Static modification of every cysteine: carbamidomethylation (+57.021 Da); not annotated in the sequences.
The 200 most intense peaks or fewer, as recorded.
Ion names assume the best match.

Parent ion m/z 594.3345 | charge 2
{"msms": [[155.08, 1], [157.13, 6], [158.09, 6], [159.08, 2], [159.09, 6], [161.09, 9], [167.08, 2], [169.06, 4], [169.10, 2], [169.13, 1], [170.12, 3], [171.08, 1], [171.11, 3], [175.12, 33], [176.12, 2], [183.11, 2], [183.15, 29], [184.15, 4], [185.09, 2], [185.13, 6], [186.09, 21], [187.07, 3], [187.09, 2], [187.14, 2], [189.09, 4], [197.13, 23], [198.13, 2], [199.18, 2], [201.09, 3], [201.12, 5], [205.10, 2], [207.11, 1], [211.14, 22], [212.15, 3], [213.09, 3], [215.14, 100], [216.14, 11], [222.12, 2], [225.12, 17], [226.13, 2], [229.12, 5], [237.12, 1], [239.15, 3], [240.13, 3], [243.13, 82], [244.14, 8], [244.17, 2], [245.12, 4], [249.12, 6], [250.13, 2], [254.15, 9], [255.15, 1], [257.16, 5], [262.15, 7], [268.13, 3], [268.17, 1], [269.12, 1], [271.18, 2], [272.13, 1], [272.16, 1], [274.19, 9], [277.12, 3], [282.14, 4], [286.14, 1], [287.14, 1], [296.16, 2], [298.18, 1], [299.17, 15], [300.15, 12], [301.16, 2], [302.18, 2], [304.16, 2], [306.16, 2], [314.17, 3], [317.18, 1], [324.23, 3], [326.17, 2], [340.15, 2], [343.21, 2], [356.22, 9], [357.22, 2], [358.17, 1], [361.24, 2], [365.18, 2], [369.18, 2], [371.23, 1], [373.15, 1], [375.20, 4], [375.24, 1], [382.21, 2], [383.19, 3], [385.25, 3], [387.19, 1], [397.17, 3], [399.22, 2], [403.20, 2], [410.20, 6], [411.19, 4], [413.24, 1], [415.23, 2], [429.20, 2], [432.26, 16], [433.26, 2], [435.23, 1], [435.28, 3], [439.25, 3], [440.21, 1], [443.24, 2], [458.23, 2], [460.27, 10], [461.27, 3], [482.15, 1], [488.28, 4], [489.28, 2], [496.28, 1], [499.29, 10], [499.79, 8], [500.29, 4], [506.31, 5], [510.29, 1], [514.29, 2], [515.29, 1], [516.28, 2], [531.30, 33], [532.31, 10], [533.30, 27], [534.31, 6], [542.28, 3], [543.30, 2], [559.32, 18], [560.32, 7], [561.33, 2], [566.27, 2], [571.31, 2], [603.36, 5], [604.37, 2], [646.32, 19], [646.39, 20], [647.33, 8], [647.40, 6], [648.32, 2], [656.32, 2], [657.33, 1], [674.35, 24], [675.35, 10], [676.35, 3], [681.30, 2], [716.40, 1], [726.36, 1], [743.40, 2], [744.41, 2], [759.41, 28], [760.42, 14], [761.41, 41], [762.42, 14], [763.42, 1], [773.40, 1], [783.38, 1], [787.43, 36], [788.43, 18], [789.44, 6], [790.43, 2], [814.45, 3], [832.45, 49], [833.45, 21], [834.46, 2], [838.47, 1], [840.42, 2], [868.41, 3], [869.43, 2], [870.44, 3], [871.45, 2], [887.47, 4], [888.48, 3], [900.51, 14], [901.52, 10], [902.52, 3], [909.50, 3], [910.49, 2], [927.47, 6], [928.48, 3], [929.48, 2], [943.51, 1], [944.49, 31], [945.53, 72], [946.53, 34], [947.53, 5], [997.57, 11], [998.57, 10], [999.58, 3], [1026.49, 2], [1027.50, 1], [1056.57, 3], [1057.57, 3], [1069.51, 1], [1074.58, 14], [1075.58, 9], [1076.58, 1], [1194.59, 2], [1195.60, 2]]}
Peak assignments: y1 +R = 175.12 | y2 +S = 262.15 | y3 +I = 375.24 | y4 +G = 432.26 | y5 +T = 533.30 | y6 +L = 646.39 | y7 +D = 761.41 | y8 +A = 832.45 | y9 +L = 945.53 | y10 +E = 1074.58 | b2 +IE = 243.13 | b3 +L = 356.22 | b5 +AD = 542.28 | y1-NH3 = 158.09 | y2-NH3 = 245.12 | y4-NH3 = 415.23 | y5-NH3 = 516.28 | y7-H2O = 743.40 | y10-H2O = 1056.57 | b2-H2O = 225.12 | a2 = 215.14 | a5 = 514.29 | int. LA-CO = 157.13 | int. TG = 159.08 | int. GI = 171.11 | int. LA = 185.13 | int. AD = 187.07 | int. IS = 201.12 | int. DL = 229.12 | int. LTG-H2O = 254.15 | int. LTG = 272.16 | int. ELA-H2O = 296.16 | int. LAD = 300.15 | int. ELA = 314.17 | int. LTGI = 385.25 | int. DLTG = 387.19 | int. LADL = 413.24 | int. ELAD = 429.20 | y1 iso1 = 176.12 | a2 iso1 = 216.14 | b2-H2O iso1 = 226.13 | b2 iso1 = 244.14 | int. LTG-H2O iso1 = 255.15 | int. LAD iso1 = 301.16 | b3 iso1 = 357.22 | y4 iso1 = 433.26 | a5 iso1 = 515.29 | y5 iso1 = 534.31 | y6 iso1 = 647.40 | y7 iso1 = 762.42 | y7 iso2 = 763.42 | y8 iso1 = 833.45 | y8 iso2 = 834.46 | y9 iso1 = 946.53 | y9 iso2 = 947.53 | y10-H2O iso1 = 1057.57 | y10 iso1 = 1075.58 | y10 iso2 = 1076.58
Shortlist:
1) IELADLTGISR - very high
Modified residues: none
Elemental formula: C51H90N14O18
Matched intensity: 49%
Backbone bonds with an ion: 10 of 10
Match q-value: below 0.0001
From protein: Xylose repressor, putative (SPO0860, Q5LV42)
Location: 23-33
Precursor neutral mass: 1186.654 Da

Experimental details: The study covers Alteromonas macleodii and Ruegeria pomeroyi DSS-3. Recorded for this sample: strain: DSS-3; material: cells; medium: glucose + acetate. Cleavage enzyme: trypsin. These spectra were measured on Orbitrap Fusion.